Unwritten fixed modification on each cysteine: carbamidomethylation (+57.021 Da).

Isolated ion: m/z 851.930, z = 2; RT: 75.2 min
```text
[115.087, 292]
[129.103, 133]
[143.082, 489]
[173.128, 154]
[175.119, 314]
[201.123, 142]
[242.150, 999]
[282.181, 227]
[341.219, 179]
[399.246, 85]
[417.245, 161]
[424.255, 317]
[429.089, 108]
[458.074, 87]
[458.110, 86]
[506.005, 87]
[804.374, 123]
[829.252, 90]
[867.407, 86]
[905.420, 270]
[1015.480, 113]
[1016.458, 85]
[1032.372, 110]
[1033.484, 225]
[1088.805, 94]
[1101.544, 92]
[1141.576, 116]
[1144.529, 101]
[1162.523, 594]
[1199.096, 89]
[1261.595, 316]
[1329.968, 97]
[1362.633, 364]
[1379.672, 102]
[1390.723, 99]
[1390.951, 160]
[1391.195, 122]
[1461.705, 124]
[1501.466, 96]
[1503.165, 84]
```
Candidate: [Carbamyl]-VVVTVEQTEEELER
Estimated confidence: 99%
Mods: carbamylation on the N-terminus
Share of listed intensity explained: 68%
Cleavages seen: 10 of 13
Protein match: Serine palmitoyltransferase 1 (SPTLC1, O15269)
Protein positions: 446-459
Organism: Homo sapiens
Observed mass: 1701.845 Da
Annotated peaks:
```text
[115.087, 292] [a1]
[129.103, 133] [?]
[143.082, 489] [b1]
[173.128, 154] [internal VT-CO]
[175.119, 314] [y1]
[201.123, 142] [internal VT]
[242.150, 999] [b2]
[282.181, 227] [?]
[341.219, 179] [b3]
[399.246, 85] [?]
[417.245, 161] [y3]
[424.255, 317] [b4-H2O]
[429.089, 108] [?]
[458.074, 87] [?]
[458.110, 86] [?]
[506.005, 87] [?]
[804.374, 123] [y6]
[829.252, 90] [?]
[867.407, 86] [?]
[905.420, 270] [y7]
[1015.480, 113] [?]
[1016.458, 85] [y8-NH3]
[1032.372, 110] [?]
[1033.484, 225] [y8]
[1088.805, 94] [?]
[1101.544, 92] [?]
[1141.576, 116] [?]
[1144.529, 101] [?]
[1162.523, 594] [y9]
[1199.096, 89] [?]
[1261.595, 316] [y10]
[1329.968, 97] [?]
[1362.633, 364] [y11]
[1379.672, 102] [?]
[1390.723, 99] [?]
[1390.951, 160] [?]
[1391.195, 122] [?]
[1461.705, 124] [y12]
[1501.466, 96] [?]
[1503.165, 84] [?]
```

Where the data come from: Sampled organism(s): Homo sapiens. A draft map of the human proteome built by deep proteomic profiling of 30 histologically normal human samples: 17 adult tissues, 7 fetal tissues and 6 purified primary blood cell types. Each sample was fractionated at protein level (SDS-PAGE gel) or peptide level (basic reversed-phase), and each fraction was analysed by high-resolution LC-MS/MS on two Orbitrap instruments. Recorded for this sample: clinical group: histologically normal; time: adult; material: adrenal gland; extract: basic reversed-phase peptide fractionation; method: basic reversed-phase fractionation, LTQ Orbitrap Velos; fraction: 25. The enzyme used for digestion was trypsin. Acquired with HCD fragmentation.